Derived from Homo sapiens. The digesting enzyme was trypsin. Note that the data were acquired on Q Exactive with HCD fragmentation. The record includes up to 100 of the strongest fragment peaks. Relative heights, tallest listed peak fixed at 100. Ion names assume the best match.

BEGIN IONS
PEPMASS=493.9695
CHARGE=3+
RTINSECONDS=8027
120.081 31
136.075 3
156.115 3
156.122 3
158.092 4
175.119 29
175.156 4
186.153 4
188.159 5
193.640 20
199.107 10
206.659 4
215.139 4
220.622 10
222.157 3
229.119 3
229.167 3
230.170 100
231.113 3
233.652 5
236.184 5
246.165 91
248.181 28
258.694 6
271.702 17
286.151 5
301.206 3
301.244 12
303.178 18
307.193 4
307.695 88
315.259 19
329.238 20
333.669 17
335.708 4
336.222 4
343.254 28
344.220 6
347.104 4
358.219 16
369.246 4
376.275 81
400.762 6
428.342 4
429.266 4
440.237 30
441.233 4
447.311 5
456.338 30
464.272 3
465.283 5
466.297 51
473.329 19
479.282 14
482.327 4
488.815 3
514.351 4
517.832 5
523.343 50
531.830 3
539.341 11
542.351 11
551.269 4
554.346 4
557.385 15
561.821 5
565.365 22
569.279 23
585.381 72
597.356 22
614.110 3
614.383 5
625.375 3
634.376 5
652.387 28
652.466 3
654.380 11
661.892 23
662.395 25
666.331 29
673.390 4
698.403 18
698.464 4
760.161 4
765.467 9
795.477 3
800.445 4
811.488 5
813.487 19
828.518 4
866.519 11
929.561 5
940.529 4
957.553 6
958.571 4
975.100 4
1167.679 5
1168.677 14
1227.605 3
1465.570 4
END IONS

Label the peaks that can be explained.
120.08 is imm F; 193.64 is b1^2; 230.17 is cleaved tag; 307.70 is b3^2; 358.22 is b4^2; 376.28 is y1; 479.28 is b6^2; 482.33 is b2-NH3; 523.34 is y2; 597.36 is b3-NH3; 614.38 is b3; 634.38 is y3-H2O; 652.39 is y3; 698.40 is b4-NH3; 765.47 is y4; 811.49 is b5-NH3; 828.52 is b5; 866.52 is y5; 929.56 is a6; 940.53 is b6-NH3; 957.55 is b6

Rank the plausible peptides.
(+229.16)-RLDTLEFK(+229.16)
Match probability: 99%